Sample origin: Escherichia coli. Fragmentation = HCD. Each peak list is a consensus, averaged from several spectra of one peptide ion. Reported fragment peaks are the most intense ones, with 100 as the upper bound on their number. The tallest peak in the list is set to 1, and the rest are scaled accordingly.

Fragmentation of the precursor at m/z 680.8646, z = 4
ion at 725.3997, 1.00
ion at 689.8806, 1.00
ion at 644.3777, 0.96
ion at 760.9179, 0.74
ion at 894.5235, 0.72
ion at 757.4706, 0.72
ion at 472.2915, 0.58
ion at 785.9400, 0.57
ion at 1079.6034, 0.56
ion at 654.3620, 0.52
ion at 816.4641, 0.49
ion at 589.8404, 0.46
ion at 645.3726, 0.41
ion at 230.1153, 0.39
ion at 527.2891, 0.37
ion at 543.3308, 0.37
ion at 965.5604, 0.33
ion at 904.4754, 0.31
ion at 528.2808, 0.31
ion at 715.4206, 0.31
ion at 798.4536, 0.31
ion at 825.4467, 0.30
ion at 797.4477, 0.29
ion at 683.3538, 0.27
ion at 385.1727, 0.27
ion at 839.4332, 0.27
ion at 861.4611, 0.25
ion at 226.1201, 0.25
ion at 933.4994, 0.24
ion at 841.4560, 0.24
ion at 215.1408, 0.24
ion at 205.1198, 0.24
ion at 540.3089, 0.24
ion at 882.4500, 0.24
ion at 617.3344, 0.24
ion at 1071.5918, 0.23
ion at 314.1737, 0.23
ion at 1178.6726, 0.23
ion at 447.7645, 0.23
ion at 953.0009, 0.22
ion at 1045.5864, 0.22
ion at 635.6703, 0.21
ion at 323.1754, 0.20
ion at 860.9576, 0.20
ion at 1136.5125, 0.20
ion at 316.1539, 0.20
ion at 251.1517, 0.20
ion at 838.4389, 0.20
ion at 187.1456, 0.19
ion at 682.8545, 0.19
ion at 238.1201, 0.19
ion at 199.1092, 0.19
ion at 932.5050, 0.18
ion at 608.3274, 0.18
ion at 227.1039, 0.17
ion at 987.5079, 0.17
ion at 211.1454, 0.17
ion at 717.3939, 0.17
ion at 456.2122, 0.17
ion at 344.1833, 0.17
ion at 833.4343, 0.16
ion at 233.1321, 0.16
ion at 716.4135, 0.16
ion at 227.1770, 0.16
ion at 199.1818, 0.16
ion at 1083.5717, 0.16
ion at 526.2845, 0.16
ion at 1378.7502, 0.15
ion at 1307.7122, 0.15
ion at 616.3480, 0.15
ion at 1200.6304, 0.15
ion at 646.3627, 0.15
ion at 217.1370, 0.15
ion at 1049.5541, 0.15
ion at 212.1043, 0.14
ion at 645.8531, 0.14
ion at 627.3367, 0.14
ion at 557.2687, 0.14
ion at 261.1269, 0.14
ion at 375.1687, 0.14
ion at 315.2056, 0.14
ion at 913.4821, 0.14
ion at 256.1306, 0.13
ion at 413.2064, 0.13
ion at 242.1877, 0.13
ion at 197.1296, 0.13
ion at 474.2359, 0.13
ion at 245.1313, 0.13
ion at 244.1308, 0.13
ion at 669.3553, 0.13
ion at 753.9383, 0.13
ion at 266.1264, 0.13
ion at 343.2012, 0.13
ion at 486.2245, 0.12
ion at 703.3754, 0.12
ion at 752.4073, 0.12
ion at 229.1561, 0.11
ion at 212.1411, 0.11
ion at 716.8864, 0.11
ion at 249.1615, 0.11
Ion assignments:
* 187.1456 = internal LT-CO
* 197.1296 = internal LT-H2O
* 199.1092 = internal TP
* 211.1454 = internal PL
* 215.1408 = internal LT
* 238.1201 = internal PSA-H2O
* 242.1877 = b2
* 251.1517 = internal HL
* 256.1306 = internal PSA
* 375.1687 = internal STW
* 385.1727 = internal PSAE
* 447.7645 = y8²⁺
* 456.2122 = internal PSAEA
* 472.2915 = y4
* 474.2359 = internal STWV
* 527.2891 = b10-H2O²⁺
* 540.3089 = y10²⁺
* 543.3308 = y5
* 589.8404 = y11²⁺
* 616.3480 = b5
* 635.6703 = y19³⁺
* 644.3777 = y6
* 645.3726 = y6 isotope
* 645.8531 = y12-NH3²⁺
* 646.3627 = y12-NH3²⁺ isotope
* 654.3620 = y12²⁺
* 669.3553 = y20³⁺
* 689.8806 = y13²⁺
* 715.4206 = b6
* 716.4135 = b6 isotope
* 716.8864 = y14-NH3²⁺
* 717.3939 = y14-NH3²⁺ isotope
* 725.3997 = y14²⁺
* 752.4073 = y15-NH3²⁺
* 760.9179 = y15²⁺
* 798.4536 = b7-H2O
* 816.4641 = b7
* 825.4467 = y16²⁺
* 860.9576 = y17²⁺
* 861.4611 = y17²⁺ isotope
* 894.5235 = y8
* 904.4754 = y18²⁺
* 953.0009 = y19²⁺
* 965.5604 = y9
* 1071.5918 = b10
* 1079.6034 = y10
* 1178.6726 = y11
* 1200.6304 = b11
* 1307.7122 = y12
* 1378.7502 = y13
Candidate peptides:
1) LKSTWVTPSAEAAAEVNAHLTAPLSR (near certain, 99%)
PTMs: none
Matched intensity: 61%
Order taken from the database: L1-K2, S3-W5, H19-L20, P23-R26